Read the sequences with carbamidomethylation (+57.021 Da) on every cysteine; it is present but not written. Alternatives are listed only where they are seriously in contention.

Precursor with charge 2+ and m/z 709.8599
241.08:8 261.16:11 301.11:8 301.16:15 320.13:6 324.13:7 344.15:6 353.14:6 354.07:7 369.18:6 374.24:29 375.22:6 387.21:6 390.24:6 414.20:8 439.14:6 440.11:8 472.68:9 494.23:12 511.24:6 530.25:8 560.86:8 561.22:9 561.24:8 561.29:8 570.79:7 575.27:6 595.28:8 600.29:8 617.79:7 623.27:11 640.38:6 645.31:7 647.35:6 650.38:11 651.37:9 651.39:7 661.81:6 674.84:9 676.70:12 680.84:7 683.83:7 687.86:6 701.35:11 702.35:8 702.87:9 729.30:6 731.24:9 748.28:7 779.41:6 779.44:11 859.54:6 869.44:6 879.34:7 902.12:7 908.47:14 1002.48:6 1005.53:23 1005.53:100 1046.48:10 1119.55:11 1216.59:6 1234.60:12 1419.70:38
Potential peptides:
1) ALDNPEEYILNK (confidence 99%)
Mods: none; Monoisotopic mass: 1417.7089 Da; Matched intensity: 28%; Organism: Flavobacterium johnsoniae; Residues whose order the peaks leave open: A1-L2, Y8-I9, N11-K12
Peaks accounted for:
| m/z | ion |
|---|---|
| 261.16 | y2 |
| 374.24 | y3 |
| 650.38 | y5 |
| 779.44 | y6 |
| 908.47 | y7 |
| 1005.53 | y8 |
| 1119.55 | y9 |
| 1234.60 | y10 |
| 617.79 | y10++ |
| 414.20 | b4 |
| 511.24 | b5 |
| 1216.59 | y10-H2O |
| 494.23 | b5-NH3 |
| 623.27 | b6-NH3 |
| 701.35 | precursor-NH3++ |
| 390.24 | internal-YIL |

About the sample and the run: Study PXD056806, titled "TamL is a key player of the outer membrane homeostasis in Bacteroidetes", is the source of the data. Material from Flavobacterium johnsoniae was analysed. The digesting enzyme was trypsin. These spectra were measured on timsTOF Pro.